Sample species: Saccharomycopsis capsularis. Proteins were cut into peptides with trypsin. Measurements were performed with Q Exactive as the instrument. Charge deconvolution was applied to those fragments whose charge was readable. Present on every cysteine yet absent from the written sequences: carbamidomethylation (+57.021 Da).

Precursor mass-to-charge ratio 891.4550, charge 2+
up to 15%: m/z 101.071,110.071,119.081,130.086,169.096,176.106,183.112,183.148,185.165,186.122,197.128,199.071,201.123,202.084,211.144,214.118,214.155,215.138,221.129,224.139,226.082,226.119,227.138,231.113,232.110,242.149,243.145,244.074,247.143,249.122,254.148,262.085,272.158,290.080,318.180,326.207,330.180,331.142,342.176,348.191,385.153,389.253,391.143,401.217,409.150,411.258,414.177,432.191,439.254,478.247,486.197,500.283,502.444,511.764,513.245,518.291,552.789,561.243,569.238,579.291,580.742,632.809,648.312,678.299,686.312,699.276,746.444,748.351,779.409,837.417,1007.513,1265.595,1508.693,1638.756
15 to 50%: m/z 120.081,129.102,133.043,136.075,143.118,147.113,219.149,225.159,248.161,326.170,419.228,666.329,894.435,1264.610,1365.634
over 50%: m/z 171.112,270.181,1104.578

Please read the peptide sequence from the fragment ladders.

The 2+ precursor at m/z 891.4550 corresponds to a neutral mass of 1780.895 Da.

y ladder (C-terminus first), start = water + proton (19.018):
y1 147.113: +128.095 = K
y2 248.161: +101.048 = T
y4 478.247: +230.086 = maybe E + T; order not shown
y5 579.291: +101.044 = T
y6 666.329: +87.038 = S
y7 779.409: +113.080 = L/I
y8 894.435: +115.026 = D
y9 1007.513: +113.078 = L/I
y10 1104.578: +97.065 = P
y11 1264.610: +160.032 = C(+57.02)
Step from the final y ion to the whole peptide (MH+): 517.29 = unidentified residues

b ions in order from the N-terminus, measured from a proton (1.007):
b2 171.112: +170.105 = maybe A + V, or G + L/I; order not shown
b3 270.181: +99.069 = V
b5 518.291: +248.110 = maybe F + T; order not shown

Combined: <170.105>V<248.110>CPLDLST<230.086>TK. These steps give only the mass of each gap. Mass does not tell L from I, so L stands for either.

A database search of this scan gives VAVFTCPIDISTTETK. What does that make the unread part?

The gap of 170.105 is VA, calculated 170.106.
The gap of 248.110 is FT, calculated 248.116.
The gap of 230.086 is TE, calculated 230.090.
Total: 1780.892 Da calculated, 1780.895 Da from the precursor.

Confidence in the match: 99%
Annotated peaks:
b2: 171.112
y10: 1104.578
b3: 270.181
F immonium: 120.081
a2: 143.118
C(cam) immonium: 133.043
y6: 666.329
y8: 894.435
int. PID: 326.170
y1-H2O: 129.102
int. AVFT: 419.228
int. VF-CO: 219.149
y1: 147.113
y2: 248.161
y12: 1365.634
y11: 1264.610
int. FTC-H2O: 391.143
int. VF: 247.143
y11 2+: 632.809
int. VFT-H2O: 330.180
y7: 779.409
y5: 579.291
int. TC: 262.085
y4: 478.247
int. FT-H2O: 231.113
int. AVF: 318.180
int. PI-CO: 183.148
y1-NH3: 130.086
int. FT: 249.122
int. PI: 211.144
int. IS: 201.123
int. CPID: 486.197
int. VFT: 348.191
b5: 518.291
int. PIDI: 439.254
b5-H2O: 500.283
y9: 1007.513
int. FTC: 409.150
int. FT-CO: 221.129
int. TC-H2O: 244.074
y13-NH3 2+: 748.351
y10 2+: 552.789
int. IS-H2O: 183.112
y6-H2O: 648.312